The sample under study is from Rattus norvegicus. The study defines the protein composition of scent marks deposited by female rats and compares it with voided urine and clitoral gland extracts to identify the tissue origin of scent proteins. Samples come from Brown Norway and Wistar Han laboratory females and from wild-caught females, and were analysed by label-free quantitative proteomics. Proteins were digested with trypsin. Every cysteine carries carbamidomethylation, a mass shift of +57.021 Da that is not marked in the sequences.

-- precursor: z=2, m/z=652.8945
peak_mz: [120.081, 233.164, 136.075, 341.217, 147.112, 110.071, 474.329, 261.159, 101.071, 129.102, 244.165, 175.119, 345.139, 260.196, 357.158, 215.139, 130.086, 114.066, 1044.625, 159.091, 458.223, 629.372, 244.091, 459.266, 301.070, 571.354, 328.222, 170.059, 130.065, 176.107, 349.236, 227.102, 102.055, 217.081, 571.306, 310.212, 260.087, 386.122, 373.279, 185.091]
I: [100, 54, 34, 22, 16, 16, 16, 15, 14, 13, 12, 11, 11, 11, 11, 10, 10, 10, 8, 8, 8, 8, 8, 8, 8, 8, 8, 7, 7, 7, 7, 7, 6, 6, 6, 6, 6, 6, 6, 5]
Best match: IFTDQLLTLLK (99%)
Chemical formula: C62H105N13O17
Monoisotopic mass: 1303.7751 Da
Mass error: -0.5 ppm
Matched intensity: 59%
Cleavages seen: 5 of 10
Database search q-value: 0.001
Protein match: Apolipoprotein C-II (Apoc2, G3V8D4)
Neutral mass: 1303.774 Da
Peptide ends: one end was not made by the enzyme
Annotation:
- imm Q, 101.07
- imm F, 120.08
- y1-H2O, 129.10
- y1-NH3, 130.09
- y1, 147.11
- LT internal, 215.14
- TD internal, 217.08
- a2, 233.16
- DQ internal, 244.09
- y2, 260.20
- b2, 261.16
- LLT-H2O internal, 310.21
- LLT internal, 328.22
- TDQ internal, 345.14
- y3, 373.28
- TDQL internal, 458.22
- y4, 474.33
- y9, 1044.63